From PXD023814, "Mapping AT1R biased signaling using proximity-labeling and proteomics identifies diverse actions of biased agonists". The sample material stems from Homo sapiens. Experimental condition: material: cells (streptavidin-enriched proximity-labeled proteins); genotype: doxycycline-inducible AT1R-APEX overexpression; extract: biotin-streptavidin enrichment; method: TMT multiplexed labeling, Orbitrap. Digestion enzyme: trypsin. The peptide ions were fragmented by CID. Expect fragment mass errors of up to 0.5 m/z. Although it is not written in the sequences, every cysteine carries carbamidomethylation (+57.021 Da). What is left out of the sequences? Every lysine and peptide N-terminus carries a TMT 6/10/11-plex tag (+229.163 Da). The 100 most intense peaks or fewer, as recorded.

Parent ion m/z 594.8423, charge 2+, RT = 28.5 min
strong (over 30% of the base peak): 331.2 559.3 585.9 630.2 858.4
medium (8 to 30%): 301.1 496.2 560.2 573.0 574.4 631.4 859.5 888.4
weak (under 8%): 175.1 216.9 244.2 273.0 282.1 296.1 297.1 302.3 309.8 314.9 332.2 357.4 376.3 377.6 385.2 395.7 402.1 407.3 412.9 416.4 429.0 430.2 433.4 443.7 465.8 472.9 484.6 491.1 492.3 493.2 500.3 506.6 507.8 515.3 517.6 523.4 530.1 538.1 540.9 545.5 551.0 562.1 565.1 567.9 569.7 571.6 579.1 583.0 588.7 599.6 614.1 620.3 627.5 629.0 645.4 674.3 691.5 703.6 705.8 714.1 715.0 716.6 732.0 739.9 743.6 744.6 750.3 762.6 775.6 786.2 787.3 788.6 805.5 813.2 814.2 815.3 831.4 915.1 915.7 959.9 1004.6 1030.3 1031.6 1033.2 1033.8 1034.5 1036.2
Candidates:
1. ATLDIDGVR (very high, 99%)
Modifications: only the fixed ones
Formula: C48[13C]4H90N13[15N]O17
Backbone bonds with an ion: 6 of 8
Neutral mass: 1187.670 Da
Specificity: one end was not made by the enzyme
Stretches of unproven order: I5-D6, G7-V8
Assigned peaks: y1 at 175.1, y3 at 331.2, y5 at 559.3, y6 at 674.3, y7 at 787.3, y8 at 888.4, b1 at 301.1, b2 at 402.1, b3 at 515.3, b4 at 630.2, b6 at 858.4, parent-H2O(2+) at 585.9, y5 M+1 at 560.2, b4 M+1 at 631.4, b6 M+1 at 859.5